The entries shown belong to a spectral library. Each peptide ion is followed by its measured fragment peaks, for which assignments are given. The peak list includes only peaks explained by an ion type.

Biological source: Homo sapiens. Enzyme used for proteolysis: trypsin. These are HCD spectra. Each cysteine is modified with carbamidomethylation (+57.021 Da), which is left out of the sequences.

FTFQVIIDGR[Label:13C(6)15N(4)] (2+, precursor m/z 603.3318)
120.081 100 imm(F)
185.127 10 y1+
185.165 5 internal VI-CO
200.139 9 internal QV-CO
213.160 7 internal VI
221.128 63 a2+
228.134 7 internal QV
231.113 31 b2-H2O+
242.148 48 y2+
249.123 39 b2+
276.134 40 internal FQ
357.176 14 y3+
375.203 10 internal FQV
377.182 9 internal TFQ
378.181 17 b3-H2O+
396.734 8 y7-H2O++
470.260 36 y4+
476.247 4 internal TFQV
479.270 4 y8++
524.251 11 b4+
583.344 83 y5+
623.320 4 b5+
682.413 86 y6+
792.461 5 y7-H2O+
793.445 19 y7-NH3+
810.471 59 y7+
957.538 65 y8+
1058.582 17 y9+
How sure: very high

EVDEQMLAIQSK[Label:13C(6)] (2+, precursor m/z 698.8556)
153.133 9 y1+
185.127 9 internal LA
201.123 100 a2+
211.108 26 b2-H2O+
229.117 23 b2+
240.165 25 y2+
245.077 37 internal DE
316.168 9 internal MLA
326.135 34 b3-H2O+
344.147 13 b3+
350.213 14 y3-H2O+
351.197 19 y3-NH3+
368.224 34 y3+
373.135 20 internal DEQ
455.180 10 b4-H2O+
472.205 8 internal VDEQ
481.308 33 y4+
552.344 48 y5+
583.244 13 b5-H2O+
665.427 43 y6+
689.847 7 prec-H2O++
796.469 49 y7+
907.504 21 y8-NH3+
924.529 22 y8+
1168.599 57 y10+
How sure: very high

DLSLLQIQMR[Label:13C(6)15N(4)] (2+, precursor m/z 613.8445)
185.128 17 y1+
201.123 100 a2+
229.118 39 b2+
298.139 41 b3-H2O+
316.148 32 b3+
373.190 13 internal IQM
399.732 6 y6++
411.223 22 b4-H2O+
429.233 10 b4+
444.226 20 y3+
557.310 33 y4+
668.341 6 y5-NH3+
685.368 75 y5+
798.453 82 y6+
998.570 63 y8+
How sure: very high

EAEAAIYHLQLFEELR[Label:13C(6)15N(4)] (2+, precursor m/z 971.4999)
173.092 8 a2+
183.076 8 b2-H2O+
185.127 15 y1+
201.087 24 b2+
272.124 18 internal AEA
298.211 23 y2+
301.129 7 internal YH
312.119 15 b3-H2O+
330.130 27 b3+
343.161 13 internal AEAA
383.156 24 b4-H2O+
385.208 5 internal EAAI
401.167 27 b4+
414.213 7 internal IYH
427.253 8 y3+
444.209 15 a5+
454.193 17 b5-H2O+
472.204 70 b5+
556.296 9 y4+
567.277 5 b6-H2O+
585.288 22 b6+
597.829 24 y9++
679.361 22 y10++
703.366 16 y5+
735.903 15 y11++
748.352 9 b7+
771.422 14 y12++
806.941 17 y13++
816.449 20 y6+
857.413 5 a8+
871.462 11 y14++
885.410 19 b8+
906.981 7 y15++
927.490 4 y7-NH3+
944.508 43 y7+
962.497 40 prec-H2O++
998.495 11 b9+
1057.592 60 y8+
1126.554 9 b10+
1194.650 81 y9+
1239.636 6 b11+
1357.714 100 y10+
1470.796 34 y11+
1541.837 19 y12+
1612.874 8 y13+
1644.795 4 b14+
1645.796 5 b14+ M+1
How sure: very high

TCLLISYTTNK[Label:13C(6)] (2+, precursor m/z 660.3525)
133.043 3 imm(C(cam))
135.122 5 y1-H2O+
136.076 9 imm(Y)
153.133 3 y1+
199.181 4 internal LL-CO
227.176 6 internal LL
234.091 26 a2+
244.076 2 b2-H2O+
246.127 9 internal CL-CO
250.149 3 y2-NH3+
251.102 3 internal SY
262.086 100 b2+
267.176 12 y2+
274.122 8 internal CL
334.139 2 internal SYT-H2O
347.175 2 a3+
351.196 2 y3-NH3+
352.151 2 internal SYT
357.158 5 b3-H2O+
368.224 16 y3+
375.170 62 b3+
387.207 7 internal CLL
452.244 2 y4-NH3+
460.258 4 a4+
465.231 2 internal ISYT
469.271 19 y4+
470.242 2 b4-H2O+
488.254 19 b4+
601.336 2 b5+
632.334 13 y5+
651.351 2 prec-H2O++
701.359 3 y6-H2O+
702.342 3 y6-NH3+
719.367 58 y6+
814.437 4 y7-H2O+
832.450 56 y7+
927.521 3 y8-H2O+
945.535 61 y8+
1040.618 3 y9-H2O+
1058.618 50 y9+
1218.654 3 y10+
How sure: very high